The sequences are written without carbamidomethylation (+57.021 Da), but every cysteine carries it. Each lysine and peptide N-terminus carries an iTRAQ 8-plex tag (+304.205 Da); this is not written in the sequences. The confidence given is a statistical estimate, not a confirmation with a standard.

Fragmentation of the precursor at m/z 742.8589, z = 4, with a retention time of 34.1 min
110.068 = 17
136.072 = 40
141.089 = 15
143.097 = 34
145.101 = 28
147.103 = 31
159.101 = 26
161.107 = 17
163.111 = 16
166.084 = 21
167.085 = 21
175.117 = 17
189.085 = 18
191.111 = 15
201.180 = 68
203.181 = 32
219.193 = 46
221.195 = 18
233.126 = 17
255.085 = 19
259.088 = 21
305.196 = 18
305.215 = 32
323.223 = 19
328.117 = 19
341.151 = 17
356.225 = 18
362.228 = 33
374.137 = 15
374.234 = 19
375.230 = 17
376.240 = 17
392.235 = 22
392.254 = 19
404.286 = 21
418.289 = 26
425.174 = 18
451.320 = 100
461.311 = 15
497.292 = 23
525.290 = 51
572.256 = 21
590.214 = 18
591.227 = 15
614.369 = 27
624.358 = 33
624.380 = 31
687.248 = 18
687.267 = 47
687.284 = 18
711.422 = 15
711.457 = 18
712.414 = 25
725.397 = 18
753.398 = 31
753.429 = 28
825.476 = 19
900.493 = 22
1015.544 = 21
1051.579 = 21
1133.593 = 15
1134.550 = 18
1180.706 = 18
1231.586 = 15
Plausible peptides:
- GYVEFDESPPDDFDPENPYK (confidence 0.99)
Precursor error: +5.2 ppm
Bonds covered: 10 of 19
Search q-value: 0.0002
Order taken from the database: D6-S8, P9-D14, P15-E16, P18-Y19
Peak identities:
mz,ion
451.320,y1
711.422,y3
356.225,y3^2
825.476,y4
1051.579,y6
362.228,b1
525.290,b2
624.358,b3
753.398,b4
900.493,b5
1231.586,b8
305.215,whole tag

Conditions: Source species: Arachis hypogaea. Protease used: trypsin. For these measurements the instrument was TripleTOF 5600.